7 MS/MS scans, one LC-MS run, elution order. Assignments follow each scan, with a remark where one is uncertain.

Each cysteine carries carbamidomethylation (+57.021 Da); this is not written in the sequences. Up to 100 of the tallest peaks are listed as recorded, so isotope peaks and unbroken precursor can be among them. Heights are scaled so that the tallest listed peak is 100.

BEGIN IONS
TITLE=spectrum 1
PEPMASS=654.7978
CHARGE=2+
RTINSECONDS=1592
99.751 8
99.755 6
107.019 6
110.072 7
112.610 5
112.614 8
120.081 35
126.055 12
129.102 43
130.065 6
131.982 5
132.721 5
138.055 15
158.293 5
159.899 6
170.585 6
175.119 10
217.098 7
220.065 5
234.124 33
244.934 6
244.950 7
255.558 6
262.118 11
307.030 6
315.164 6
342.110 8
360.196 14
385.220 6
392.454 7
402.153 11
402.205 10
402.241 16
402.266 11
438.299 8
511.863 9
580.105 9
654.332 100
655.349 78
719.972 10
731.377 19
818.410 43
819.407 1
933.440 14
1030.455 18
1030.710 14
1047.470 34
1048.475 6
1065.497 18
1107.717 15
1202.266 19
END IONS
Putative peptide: NFNDSGTNVANR 99%
What each peak is:
y1 175.119
y3 360.196
y7 731.377
y8 818.410
y9 933.440
y10 1047.470
b2 262.118
y10-NH3 1030.455
a2 234.124
internal TNV 315.164
immonium F 120.081
y8 13C 819.407
y10 13C 1048.475

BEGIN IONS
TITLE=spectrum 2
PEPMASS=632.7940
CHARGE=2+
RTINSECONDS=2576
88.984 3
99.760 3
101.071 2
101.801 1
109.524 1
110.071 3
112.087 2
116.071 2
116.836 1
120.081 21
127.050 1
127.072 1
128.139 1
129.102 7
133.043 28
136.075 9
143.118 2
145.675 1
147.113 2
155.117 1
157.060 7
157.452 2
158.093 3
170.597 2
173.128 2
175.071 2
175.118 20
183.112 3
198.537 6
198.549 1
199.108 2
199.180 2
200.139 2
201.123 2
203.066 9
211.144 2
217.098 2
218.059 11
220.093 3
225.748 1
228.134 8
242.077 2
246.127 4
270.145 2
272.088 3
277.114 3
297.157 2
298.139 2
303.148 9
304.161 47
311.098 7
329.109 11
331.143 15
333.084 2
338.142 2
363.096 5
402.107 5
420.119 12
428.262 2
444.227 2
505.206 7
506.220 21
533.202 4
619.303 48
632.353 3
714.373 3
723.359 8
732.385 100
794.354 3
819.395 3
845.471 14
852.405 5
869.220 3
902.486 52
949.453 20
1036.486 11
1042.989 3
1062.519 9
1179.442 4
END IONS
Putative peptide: SDCGILLSDER 99%
What each peak is:
y1 175.118
y2 304.161
y4 506.220
y5 619.303
y6 732.385
y7 845.471
y8 902.486
y9 1062.519
b2 203.066
b3 363.096
b4 420.119
b5 533.202
y1-NH3 158.093
y6-H2O 714.373
b4-H2O 402.107
a2 175.071
a5 505.206
internal LS-CO 173.128
internal LS-H2O 183.112
internal LS 201.123
internal CG 218.059
internal CGI 331.143
internal DCG 333.084
internal CGIL 444.227
immonium R-NH3 112.087
immonium C(cam) 133.043

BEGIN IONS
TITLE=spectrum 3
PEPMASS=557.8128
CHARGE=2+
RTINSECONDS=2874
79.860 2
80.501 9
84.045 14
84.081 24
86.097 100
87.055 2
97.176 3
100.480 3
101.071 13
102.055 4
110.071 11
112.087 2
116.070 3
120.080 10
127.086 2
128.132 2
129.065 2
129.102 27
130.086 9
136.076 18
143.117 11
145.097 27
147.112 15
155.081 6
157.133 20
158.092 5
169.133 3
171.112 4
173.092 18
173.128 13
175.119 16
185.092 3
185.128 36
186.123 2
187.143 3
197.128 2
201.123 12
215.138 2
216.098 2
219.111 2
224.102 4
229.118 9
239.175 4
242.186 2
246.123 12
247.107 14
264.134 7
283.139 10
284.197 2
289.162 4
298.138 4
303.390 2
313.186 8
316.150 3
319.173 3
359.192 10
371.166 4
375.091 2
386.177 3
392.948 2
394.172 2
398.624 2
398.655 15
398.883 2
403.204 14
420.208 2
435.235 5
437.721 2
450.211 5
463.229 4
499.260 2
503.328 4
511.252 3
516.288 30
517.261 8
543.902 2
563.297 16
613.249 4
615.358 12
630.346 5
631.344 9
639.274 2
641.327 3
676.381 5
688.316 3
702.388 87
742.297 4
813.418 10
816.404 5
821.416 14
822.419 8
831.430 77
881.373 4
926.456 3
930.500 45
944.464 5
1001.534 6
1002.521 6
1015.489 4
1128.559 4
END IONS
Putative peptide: LAVESVLNGGR 99%
What each peak is:
y1 175.119
y3 289.162
y4 403.204
y5 516.288
y6 615.358
y7 702.388
y8 831.430
y9 930.500
y10 1001.534
b2 185.128
b3 284.197
y1-NH3 158.092
y4-NH3 386.177
y5-NH3 499.260
y8-H2O 813.418
a2 157.133
internal AV-CO 143.117
internal AV 171.112
internal VE 229.118
internal VES-H2O 298.138
internal VES 316.150
immonium E-H2O 84.045
immonium L/I 86.097
immonium N 87.055
immonium E 102.055
immonium R-NH3 112.087
Probably co-isolated: SIEDHNANLIIMGSR, charge 3, m/z 557.28; its peaks: b2 201.123, y3 319.173, y4 450.211, y5 563.297, y6 676.381, b8 881.373

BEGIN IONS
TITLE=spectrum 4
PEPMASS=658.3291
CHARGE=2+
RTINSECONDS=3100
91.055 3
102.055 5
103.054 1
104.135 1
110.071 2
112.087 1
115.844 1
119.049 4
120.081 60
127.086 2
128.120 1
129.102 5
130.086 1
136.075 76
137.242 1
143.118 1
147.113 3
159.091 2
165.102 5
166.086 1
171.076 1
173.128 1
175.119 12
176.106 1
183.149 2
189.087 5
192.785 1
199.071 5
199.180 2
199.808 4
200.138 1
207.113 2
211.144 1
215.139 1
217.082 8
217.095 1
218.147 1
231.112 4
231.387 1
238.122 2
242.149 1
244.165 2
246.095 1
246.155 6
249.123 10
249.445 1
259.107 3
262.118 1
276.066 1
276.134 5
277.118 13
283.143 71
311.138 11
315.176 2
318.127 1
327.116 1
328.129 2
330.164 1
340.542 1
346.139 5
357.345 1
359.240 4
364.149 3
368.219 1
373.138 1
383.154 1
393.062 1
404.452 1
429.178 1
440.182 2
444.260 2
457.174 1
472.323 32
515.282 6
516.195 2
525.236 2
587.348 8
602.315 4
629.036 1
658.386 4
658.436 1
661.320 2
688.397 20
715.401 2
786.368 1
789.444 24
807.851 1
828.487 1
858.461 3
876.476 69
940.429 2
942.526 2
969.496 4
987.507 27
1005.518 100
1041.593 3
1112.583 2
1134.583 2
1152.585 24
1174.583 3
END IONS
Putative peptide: YFESTTDLIAR 99%
What each peak is:
y1 175.119
y2 246.155
y3 359.240
y4 472.323
y5 587.348
y6 688.397
y7 789.444
y8 876.476
y9 1005.518
y10 1152.585
b2 311.138
b3 440.182
y8-H2O 858.461
y9-H2O 987.507
y10-H2O 1134.583
a2 283.143
internal ST-H2O 171.076
internal ST 189.087
internal ES-H2O 199.071
internal ES 217.082
internal FE-CO 249.123
internal FE-H2O 259.107
internal FE 277.118
internal EST 318.127
internal TDL 330.164
internal FES-H2O 346.139
internal FES 364.149
immonium E 102.055
immonium R-NH3 112.087
immonium F 120.081
immonium Y 136.075
Probably co-isolated: FQVNLISPSSPK, charge 2, m/z 658.86; its peaks: y1 147.113, y2 244.165, b2 276.134, y5 515.282, y6 602.315, y7 715.401, y9 942.526, y10 1041.593

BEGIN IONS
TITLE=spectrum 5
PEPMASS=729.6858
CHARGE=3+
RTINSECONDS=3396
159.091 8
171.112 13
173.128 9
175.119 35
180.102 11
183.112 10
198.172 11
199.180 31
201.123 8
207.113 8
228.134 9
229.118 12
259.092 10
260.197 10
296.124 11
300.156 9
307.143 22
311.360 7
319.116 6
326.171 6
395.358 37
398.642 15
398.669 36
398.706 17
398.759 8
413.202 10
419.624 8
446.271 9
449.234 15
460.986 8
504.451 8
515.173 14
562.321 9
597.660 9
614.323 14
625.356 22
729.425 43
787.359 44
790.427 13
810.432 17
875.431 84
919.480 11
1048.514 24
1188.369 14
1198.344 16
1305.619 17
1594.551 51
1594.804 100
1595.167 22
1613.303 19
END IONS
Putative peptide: IPDTVVEQPCEEDLLNSTK 90%
What each peak is:
y4 449.234
y5 562.321
y7 790.427
y8 919.480
y9 1048.514
y11 1305.619
b3 326.171
b6 625.356
y3-H2O 2+ 159.091

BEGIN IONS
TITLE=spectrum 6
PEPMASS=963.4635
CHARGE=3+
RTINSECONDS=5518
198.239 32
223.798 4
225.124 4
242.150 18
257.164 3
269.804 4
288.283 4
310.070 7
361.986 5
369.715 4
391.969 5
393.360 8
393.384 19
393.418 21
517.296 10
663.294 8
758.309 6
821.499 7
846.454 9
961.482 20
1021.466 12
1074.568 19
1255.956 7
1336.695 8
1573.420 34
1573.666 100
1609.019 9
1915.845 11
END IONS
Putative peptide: IQYEDALAASTTAMSNFLDTEVEQIK 60% or something else 40%
What each peak is:
y4 517.296
y7 846.454
y8 961.482
y9 1074.568
b2 242.150
b2-NH3 225.124

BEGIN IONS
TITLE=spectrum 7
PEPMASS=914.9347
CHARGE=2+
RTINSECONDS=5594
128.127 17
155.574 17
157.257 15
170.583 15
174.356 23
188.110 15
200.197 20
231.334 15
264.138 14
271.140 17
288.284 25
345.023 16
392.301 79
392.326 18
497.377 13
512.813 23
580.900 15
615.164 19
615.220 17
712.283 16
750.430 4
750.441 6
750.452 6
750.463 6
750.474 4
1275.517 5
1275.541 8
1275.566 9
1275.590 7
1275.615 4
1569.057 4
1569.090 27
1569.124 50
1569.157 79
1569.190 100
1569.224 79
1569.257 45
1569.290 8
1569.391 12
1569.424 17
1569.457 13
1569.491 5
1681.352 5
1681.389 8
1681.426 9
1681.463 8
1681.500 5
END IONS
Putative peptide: VNGAVISYWFCELDR 60% or something else 40%
What each peak is:
y9 1275.541
b3 271.140

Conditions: In terms of species, the sample is from Schistosoma mansoni. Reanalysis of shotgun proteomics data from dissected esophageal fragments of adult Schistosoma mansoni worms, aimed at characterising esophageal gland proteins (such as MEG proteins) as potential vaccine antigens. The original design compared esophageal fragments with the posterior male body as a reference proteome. Sample details: material: esophageal fragment of adult worm; time: adult, 45 days after mouse infection. Proteolytic enzyme: trypsin. The measurements were made on Q Exactive HF.